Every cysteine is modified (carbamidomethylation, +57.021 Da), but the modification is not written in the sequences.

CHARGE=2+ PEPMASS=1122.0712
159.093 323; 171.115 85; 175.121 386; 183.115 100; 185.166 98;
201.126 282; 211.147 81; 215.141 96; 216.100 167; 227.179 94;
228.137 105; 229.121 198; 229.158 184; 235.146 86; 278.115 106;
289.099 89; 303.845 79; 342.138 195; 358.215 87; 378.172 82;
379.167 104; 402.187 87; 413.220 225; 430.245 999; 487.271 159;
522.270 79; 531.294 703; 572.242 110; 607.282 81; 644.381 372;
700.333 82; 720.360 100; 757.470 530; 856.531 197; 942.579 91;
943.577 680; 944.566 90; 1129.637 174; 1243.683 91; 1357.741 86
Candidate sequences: none found

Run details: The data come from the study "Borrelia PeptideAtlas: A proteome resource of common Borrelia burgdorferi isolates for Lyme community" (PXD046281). Sample source (organism): Borreliella burgdorferi. The sample: strain: B31; time: stationary phase; method: Q Exactive.